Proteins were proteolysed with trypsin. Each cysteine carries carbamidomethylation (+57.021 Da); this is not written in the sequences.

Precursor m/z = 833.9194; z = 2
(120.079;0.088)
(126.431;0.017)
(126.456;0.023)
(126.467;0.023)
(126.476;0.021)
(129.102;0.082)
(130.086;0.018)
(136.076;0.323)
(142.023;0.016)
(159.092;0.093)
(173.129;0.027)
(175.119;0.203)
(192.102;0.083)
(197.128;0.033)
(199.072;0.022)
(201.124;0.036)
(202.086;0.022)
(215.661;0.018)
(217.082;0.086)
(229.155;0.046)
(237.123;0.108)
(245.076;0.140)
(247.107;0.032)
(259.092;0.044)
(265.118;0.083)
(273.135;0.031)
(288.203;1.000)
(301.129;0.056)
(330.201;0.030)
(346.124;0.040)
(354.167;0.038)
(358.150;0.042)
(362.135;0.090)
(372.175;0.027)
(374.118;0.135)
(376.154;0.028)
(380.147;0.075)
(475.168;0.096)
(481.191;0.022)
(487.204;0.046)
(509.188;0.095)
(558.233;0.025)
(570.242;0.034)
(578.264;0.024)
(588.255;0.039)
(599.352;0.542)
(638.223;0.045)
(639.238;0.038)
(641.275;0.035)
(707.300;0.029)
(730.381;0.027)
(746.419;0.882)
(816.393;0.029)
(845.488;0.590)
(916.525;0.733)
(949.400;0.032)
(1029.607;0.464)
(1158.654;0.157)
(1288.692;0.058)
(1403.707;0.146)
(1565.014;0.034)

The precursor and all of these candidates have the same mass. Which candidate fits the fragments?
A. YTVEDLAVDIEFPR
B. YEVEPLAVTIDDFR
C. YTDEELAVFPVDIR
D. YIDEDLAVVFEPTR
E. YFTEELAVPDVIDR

Choice C, YTDEELAVFPVDIR. Matched b and y ion counts: 2 for A, 1 for B, 11 for C, 1 for D and 1 for E.

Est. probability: 99%
Fragment ions: {"120.079": "immonium F", "136.076": "immonium Y", "175.119": "y1", "197.128": "PV internal", "199.072": "TD-H2O internal", "217.082": "TD internal", "237.123": "a2", "245.076": "DE internal", "247.107": "b2-H2O", "259.092": "EE internal", "265.118": "b2", "288.203": "y2", "346.124": "TDE internal", "354.167": "EEL-H2O internal", "362.135": "b3-H2O", "372.175": "EEL internal", "374.118": "DEE internal", "380.147": "b3", "475.168": "TDEE internal", "481.191": "a4", "487.204": "DEEL internal", "509.188": "b4", "599.352": "y5", "746.419": "y6", "845.488": "y7", "916.525": "y8", "1029.607": "y9", "1158.654": "y10"}